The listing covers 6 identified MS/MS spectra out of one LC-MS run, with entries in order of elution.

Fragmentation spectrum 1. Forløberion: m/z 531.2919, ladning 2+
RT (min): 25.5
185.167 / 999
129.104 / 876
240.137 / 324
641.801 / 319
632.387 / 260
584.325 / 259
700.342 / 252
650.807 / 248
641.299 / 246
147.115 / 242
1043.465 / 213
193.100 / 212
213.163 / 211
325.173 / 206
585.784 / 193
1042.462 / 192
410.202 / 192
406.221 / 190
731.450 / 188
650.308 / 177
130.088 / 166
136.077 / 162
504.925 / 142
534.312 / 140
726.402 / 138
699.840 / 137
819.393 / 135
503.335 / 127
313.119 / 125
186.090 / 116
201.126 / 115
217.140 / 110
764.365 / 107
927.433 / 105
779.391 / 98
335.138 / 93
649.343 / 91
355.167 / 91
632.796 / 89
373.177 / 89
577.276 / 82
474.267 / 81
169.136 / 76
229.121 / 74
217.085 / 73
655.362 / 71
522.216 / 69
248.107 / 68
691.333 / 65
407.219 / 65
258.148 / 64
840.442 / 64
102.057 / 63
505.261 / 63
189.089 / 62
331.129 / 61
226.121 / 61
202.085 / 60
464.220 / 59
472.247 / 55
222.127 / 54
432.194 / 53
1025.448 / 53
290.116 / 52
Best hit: GGSEVESLRK (90%)
Mods: none; Formula: C43H76N14O17; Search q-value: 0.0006; Order not shown by the fragments: S7-R9
Annotation: 102.057: Imm-E, 129.104: y1-H2O, 130.088: y1-NH3, 147.115: y1, 202.085: b3, 313.119: b4-H2O, 331.129: b4, 474.267: y8²⁺, 503.335: y4, 632.387: y5, 731.450: y6

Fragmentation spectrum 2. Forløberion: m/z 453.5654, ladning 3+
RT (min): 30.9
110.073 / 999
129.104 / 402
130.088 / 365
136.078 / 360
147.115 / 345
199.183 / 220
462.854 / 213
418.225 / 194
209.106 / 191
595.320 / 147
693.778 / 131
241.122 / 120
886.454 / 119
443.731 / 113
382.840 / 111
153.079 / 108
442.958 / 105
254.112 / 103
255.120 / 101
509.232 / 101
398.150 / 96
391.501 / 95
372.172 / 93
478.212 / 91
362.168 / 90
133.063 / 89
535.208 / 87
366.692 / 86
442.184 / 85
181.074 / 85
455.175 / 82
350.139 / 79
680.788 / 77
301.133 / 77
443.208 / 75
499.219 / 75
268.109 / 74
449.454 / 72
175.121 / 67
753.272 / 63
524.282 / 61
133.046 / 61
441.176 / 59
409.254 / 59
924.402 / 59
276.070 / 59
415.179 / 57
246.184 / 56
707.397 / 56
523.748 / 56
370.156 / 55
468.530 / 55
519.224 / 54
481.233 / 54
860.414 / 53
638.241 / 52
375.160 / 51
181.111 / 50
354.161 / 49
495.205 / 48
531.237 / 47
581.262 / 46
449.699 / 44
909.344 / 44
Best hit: LIAHSANSM(+15.99)GWR (90%)
Mods: oxidation on M9; Formula: C58H91N19O17S; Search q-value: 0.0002; Order not shown by the fragments: L1-A3, S5-N7, S8-M9, G10-W11
Annotation: 110.073: Imm-H, 175.121: y1, 199.183: a2, 375.160: y6-NH3²⁺, 418.225: y3, 531.237: y9²⁺, 707.397: b7, 860.414: y8-CH4SO, 924.402: y8

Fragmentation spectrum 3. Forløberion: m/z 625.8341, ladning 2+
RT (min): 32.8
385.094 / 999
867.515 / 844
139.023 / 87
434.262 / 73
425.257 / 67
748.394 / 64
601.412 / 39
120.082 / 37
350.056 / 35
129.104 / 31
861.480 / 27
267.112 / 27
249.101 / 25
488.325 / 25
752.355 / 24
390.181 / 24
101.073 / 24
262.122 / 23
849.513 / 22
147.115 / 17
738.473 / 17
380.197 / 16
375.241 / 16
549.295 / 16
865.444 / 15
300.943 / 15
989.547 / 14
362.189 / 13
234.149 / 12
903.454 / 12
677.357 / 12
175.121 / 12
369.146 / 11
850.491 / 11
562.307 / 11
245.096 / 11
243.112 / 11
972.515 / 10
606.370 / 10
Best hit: FNQIAQSSEVK (90%)
Mods: none; Formula: C54H87N15O19; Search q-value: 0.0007; Order not shown by the fragments: F1-N2, S7-V10
Annotation: 101.073: Imm-Q, 120.082: Imm-F, 129.104: y1-H2O, 147.115: y1, 245.096: b2-NH3, 262.122: b2, 362.189: a3, 390.181: b3, 549.295: y5, 677.357: y6, 748.394: y7, 861.480: y8, 972.515: y9-NH3, 989.547: y9

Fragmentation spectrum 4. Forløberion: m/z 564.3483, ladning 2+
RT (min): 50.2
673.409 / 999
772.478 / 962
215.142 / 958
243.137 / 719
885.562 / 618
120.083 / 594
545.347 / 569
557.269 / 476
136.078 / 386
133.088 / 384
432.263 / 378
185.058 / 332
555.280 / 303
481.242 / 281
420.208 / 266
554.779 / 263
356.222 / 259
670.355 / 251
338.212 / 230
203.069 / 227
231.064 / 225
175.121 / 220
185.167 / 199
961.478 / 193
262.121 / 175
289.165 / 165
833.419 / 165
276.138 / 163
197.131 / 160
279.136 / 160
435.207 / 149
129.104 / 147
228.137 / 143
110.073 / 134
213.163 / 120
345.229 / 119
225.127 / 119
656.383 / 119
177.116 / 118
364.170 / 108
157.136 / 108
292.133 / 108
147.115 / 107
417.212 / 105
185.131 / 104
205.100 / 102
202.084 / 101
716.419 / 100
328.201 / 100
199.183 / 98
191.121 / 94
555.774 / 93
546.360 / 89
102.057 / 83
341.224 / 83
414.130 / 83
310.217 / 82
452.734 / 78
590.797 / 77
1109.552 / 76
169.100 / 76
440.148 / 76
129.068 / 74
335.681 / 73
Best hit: EIIVQLSAVR (99%)
Mods: none; Formula: C50H90N14O15; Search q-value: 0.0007; Order not shown by the fragments: E1-I2, A8-V9
Annotation: 102.057: a1, 175.121: y1, 185.167: int IV-CO, 213.163: int IV, 215.142: a2, 225.127: b2-H2O, 228.137: int VQ, 243.137: b2, 328.201: y3-NH3, 338.212: b3-H2O, 341.224: int IVQ, 345.229: y3, 356.222: b3, 432.263: y4, 545.347: y5, 656.383: y6-NH3, 673.409: y6, 772.478: y7, 885.562: y8

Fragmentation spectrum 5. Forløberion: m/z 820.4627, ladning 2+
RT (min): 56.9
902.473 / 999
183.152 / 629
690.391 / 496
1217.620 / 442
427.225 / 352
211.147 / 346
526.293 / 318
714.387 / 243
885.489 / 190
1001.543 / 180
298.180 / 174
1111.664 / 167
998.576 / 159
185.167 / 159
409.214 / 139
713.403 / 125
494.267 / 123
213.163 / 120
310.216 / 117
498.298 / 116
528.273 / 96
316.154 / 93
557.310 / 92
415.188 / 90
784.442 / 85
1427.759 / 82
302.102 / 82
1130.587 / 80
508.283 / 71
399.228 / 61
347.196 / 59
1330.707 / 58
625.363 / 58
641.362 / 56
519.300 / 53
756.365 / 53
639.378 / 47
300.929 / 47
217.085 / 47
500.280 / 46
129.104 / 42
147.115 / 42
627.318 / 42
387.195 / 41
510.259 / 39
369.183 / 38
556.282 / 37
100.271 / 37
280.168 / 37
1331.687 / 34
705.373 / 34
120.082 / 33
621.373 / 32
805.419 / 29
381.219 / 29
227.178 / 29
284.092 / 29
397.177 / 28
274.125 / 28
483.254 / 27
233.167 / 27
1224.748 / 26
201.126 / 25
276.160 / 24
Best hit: VLPISEVPDPVFAEK (99%)
Mods: none; Formula: C77H122N16O23; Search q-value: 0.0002; Order not shown by the fragments: V1-L2, P10-V11
Annotation: 120.082: Imm-F, 129.104: y1-H2O, 147.115: y1, 183.152: int LP-CO, 185.167: a2, 201.126: int IS, 211.147: int LP, 213.163: b2, 217.085: int SE, 276.160: y2, 280.168: int PIS-H2O, 298.180: int PIS, 310.216: b3, 316.154: int SEV, 347.196: y3, 409.214: int VPDP, 427.225: int PISE, 494.267: y4, 526.293: int PISEV, 556.282: int PDPVF, 621.373: b6-H2O, 627.318: int PDPVFA, 639.378: b6, 690.391: y6, 705.373: y13-H2O²⁺, 714.387: y13²⁺, 805.419: y7, 902.473: y8, 1001.543: y9, 1130.587: y10, 1217.620: y11, 1330.707: y12, 1427.759: y13

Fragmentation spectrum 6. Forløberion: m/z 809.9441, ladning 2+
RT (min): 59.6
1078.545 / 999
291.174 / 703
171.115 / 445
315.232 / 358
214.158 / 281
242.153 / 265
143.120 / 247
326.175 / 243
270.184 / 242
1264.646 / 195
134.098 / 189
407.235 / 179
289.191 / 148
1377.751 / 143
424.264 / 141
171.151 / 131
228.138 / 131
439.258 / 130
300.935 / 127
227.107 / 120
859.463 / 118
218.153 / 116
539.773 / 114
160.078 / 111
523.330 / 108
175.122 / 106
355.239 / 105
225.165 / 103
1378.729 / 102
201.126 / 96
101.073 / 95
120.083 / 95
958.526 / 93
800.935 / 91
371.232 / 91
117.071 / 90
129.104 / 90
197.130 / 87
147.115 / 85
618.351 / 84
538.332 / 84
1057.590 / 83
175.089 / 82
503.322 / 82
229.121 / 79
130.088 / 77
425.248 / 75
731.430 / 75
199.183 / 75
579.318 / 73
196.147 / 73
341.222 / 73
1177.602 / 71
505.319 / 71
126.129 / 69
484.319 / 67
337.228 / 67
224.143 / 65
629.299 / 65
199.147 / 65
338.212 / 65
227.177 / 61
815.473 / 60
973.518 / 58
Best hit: QILSVPFSVNFPDR (90%)
Mods: none; Formula: C75H115N19O21; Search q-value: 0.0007; Order not shown by the fragments: Q1-I2, S4-V5, P6-D13
Annotation: 101.073: a1, 120.083: Imm-F, 175.122: y1, 214.158: a2, 224.143: b2-H2O, 242.153: b2, 337.228: b3-H2O, 338.212: b3-NH3, 355.239: b3, 424.264: b4-H2O, 425.248: b4-NH3, 523.330: b5-H2O, 539.773: y9²⁺, 800.935: precursor-H2O²⁺, 1078.545: y9, 1264.646: y11

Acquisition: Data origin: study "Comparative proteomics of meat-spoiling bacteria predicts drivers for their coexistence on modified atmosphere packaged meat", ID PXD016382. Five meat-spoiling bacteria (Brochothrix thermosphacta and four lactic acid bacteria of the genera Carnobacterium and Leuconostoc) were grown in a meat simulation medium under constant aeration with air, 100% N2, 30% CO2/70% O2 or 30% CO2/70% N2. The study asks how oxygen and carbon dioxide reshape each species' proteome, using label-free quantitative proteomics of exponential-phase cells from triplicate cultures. Experimental condition: material: bacterial cells; medium: meat simulation medium; time: exponential growth phase. Protein digestion was performed with trypsin. Fragmentation: HCD; instrument: Q Exactive HF-X.